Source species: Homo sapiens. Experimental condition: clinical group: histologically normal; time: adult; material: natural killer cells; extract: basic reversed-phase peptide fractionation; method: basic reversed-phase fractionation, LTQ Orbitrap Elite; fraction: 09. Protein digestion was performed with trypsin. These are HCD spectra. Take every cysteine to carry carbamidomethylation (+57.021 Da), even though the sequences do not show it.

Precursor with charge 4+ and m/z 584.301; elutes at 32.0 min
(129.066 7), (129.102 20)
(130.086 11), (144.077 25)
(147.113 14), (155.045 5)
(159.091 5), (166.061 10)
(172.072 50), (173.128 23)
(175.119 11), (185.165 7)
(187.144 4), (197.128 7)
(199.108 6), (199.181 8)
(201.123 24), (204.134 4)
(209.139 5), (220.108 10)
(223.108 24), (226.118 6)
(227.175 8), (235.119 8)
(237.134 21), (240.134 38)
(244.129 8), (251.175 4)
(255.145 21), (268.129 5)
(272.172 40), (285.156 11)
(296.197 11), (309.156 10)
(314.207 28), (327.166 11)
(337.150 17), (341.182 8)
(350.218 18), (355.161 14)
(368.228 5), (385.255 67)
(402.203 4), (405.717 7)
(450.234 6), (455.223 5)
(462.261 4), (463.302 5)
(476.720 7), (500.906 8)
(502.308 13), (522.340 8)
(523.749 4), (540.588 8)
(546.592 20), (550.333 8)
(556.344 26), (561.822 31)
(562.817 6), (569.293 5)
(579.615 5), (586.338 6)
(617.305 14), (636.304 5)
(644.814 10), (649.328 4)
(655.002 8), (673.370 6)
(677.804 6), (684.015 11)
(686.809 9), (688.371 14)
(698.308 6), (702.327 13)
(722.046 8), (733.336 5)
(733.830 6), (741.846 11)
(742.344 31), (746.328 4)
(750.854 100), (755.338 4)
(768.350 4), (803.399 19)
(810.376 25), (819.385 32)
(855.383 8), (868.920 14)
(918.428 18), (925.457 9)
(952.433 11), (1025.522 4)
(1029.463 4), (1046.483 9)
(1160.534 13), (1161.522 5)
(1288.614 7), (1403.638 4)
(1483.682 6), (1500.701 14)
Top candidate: [Carbamyl]-QLSILVHPDKNQDDADRAQK - 99%
Calculated mass: 2333.1724 Da
Explained intensity: 60%
Bond coverage: 16 of 19
Organism: Homo sapiens
Measured neutral mass: 2333.175 Da
Peak annotations:
ion	m/z
y1-H2O	129.102
y1-NH3	130.086
a1	144.077
y1	147.113
b1	172.072
int. LS-CO	173.128
int. IL-CO	199.181
int. LS	201.123
int. VH-CO	209.139
int. IL	227.175
int. HP	235.119
int. VH	237.134
int. DK	244.129
b2-NH3	268.129
b2	285.156
int. LSI-H2O	296.197
int. LSI	314.207
int. PDK	341.182
int. LVH	350.218
b3-NH3	355.161
y7++	402.203
int. PDKN	455.223
int. ILVH	463.302
y13+++	500.906
y4	502.308
y9++	523.749
y14+++	546.592
y15+++	579.615
y16+++	617.305
y11-NH3++	636.304
y11++	644.814
y17+++	655.002
y18+++	684.015
y6	688.371
int. PDKNQD	698.308
y12++	702.327
y13-H2O++	741.846
y13-NH3++	742.344
y13++	750.854
y7	803.399
y14-H2O++	810.376
y14++	819.385
y15++	868.920
y8	918.428
y16++	925.457
y18++	1025.522
y9-NH3	1029.463
y9	1046.483
y10	1160.534
y11	1288.614
y12	1403.638
y13-NH3	1483.682
y13	1500.701